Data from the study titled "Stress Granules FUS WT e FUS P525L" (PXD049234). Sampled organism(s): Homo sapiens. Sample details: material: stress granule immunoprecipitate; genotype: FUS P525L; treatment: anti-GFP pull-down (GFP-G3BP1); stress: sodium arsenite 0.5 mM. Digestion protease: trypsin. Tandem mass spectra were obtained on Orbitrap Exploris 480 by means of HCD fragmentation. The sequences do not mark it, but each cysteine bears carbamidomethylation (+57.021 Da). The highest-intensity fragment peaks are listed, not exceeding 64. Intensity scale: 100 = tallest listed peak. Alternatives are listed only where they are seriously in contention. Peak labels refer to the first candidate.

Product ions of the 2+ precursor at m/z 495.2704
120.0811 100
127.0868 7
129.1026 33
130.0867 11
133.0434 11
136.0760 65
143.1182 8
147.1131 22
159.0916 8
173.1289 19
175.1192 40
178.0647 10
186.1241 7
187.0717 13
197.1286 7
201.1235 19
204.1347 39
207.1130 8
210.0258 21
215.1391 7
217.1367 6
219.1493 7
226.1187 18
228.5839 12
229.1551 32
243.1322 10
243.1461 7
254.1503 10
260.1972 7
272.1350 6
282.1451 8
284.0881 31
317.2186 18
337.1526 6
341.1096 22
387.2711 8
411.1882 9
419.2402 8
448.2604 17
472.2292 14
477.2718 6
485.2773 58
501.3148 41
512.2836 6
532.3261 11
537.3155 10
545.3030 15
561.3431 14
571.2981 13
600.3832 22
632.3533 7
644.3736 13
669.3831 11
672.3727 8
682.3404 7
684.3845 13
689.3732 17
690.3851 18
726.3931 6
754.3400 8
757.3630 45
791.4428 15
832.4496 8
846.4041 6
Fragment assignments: 147.1131 -> y1 | 204.1347 -> y2 | 317.2186 -> y3 | 448.2604 -> y4 | 561.3431 -> y5 | 690.3851 -> y6 | 187.0717 -> b2 | 129.1026 -> y1-H2O | 130.0867 -> y1-NH3 | 186.1241 -> y2-H2O | 672.3727 -> y6-H2O | 282.1451 -> b3-H2O | 411.1882 -> b4-H2O
Best candidate: EGLEIMIGK (prob. 99%)
Modifications: none
Formula: C43H76N10O14S
Theoretical neutral mass: 988.5263 Da
Source protein: Ubiquitin carboxyl-terminal hydrolase CYLD (CYLD, Q9NQC7)
Organism: Homo sapiens
Residues whose order the peaks leave open: E1-G2